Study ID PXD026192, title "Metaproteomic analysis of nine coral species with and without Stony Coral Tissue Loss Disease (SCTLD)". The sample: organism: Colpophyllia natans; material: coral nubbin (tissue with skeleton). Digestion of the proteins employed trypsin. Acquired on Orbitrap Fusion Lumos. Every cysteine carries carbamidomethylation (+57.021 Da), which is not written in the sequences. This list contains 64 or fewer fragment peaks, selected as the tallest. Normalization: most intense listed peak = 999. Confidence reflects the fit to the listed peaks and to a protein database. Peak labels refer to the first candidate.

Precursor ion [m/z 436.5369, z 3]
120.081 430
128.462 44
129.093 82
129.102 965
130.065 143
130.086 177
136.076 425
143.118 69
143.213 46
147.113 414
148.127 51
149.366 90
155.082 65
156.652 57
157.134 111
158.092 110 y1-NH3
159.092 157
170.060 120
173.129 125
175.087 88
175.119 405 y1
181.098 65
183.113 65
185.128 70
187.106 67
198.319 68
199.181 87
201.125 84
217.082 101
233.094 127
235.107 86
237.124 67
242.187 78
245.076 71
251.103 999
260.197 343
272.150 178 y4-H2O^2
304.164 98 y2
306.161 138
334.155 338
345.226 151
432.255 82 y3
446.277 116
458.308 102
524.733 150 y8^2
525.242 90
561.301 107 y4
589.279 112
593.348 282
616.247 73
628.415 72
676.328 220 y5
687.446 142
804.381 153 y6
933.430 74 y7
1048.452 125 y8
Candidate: MKDEQDEKER (very strong, 99%)
PTMs: none; Elemental formula: C51H86N16O22S; Calculated monoisotopic mass: 1306.5823 Da; Explained intensity: 18%; Backbone bonds with an ion: 8 of 9; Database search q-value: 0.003; Observed mass: 1306.589 Da